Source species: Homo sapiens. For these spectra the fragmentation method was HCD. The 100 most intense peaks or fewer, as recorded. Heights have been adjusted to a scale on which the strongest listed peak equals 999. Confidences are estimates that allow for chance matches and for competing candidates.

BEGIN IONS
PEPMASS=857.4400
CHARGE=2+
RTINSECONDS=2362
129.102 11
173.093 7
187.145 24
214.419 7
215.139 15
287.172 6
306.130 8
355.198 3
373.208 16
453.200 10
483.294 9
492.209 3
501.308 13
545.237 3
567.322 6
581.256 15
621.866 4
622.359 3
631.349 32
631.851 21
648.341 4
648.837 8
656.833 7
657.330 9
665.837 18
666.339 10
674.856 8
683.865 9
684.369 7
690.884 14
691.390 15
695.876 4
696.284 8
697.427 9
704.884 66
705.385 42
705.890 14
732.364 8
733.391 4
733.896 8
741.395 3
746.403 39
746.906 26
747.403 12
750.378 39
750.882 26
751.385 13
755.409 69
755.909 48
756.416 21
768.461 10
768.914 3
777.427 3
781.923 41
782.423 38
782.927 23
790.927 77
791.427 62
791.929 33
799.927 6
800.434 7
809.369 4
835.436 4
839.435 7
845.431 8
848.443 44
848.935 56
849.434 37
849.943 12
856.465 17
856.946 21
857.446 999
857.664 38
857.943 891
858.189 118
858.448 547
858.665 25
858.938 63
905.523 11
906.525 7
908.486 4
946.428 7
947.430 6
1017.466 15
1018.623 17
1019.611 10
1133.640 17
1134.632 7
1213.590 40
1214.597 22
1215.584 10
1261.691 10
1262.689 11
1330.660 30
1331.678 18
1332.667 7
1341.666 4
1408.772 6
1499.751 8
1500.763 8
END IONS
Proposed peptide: TIGTKPVAHIDQFTAD
Conf.: 99%
Close rivals: none in contention
Molecular formula: C76H120N20O25
Mass error: -4.6 ppm
Matched intensity: 86%
Cleavages seen: 12 of 15
Species: Homo sapiens
Stretches of unproven order: T1-I2, G3-T4, P6-V7
Peak annotations:
- y3, 306.130
- y4, 453.200
- y5, 581.256
- y6, 696.284
- y7, 809.369
- y8, 946.428
- y9, 1017.466
- y11, 1213.590
- y14, 1499.751
- y14 2+, 750.378
- b2, 215.139
- b4, 373.208
- b5, 501.308
- b7, 697.427
- b8, 768.461
- b9, 905.523
- b11, 1133.640
- b11 2+, 567.322
- b12, 1261.691
- b12 2+, 631.349
- b13, 1408.772
- b13 2+, 704.884
- b14 2+, 755.409
- b15 2+, 790.927
- b4-H2O, 355.198
- b5-H2O, 483.294
- b13-H2O 2+, 695.876
- b14-H2O 2+, 746.403
- b15-H2O 2+, 781.923
- a2, 187.145
- p-H2O 2+, 848.443
- p-NH3 2+, 848.935
- p 2+, 857.446
- int. TA, 173.093
- int. GTK, 287.172
- int. DQFT, 492.209
- b12 2+ isotope, 631.851
- b13 2+ isotope, 705.385
- b13 2+ 2nd isotope, 705.890
- b14-H2O 2+ isotope, 746.906
- b14-H2O 2+ 2nd isotope, 747.403
- y14 2+ isotope, 750.882
- y14 2+ 2nd isotope, 751.385
- b14 2+ isotope, 755.909
- b14 2+ 2nd isotope, 756.416
- b15-H2O 2+ isotope, 782.423
- b15-H2O 2+ 2nd isotope, 782.927
- b15 2+ isotope, 791.427
- b15 2+ 2nd isotope, 791.929
- p-NH3 2+ isotope, 849.434
- p-NH3 2+ 2nd isotope, 849.943
- p 2+ isotope, 857.943
- p 2+ 2nd isotope, 858.448
- b9 isotope, 906.525
- y8 isotope, 947.430
- y11 isotope, 1214.597
- b12 isotope, 1262.689
- y14 isotope, 1500.763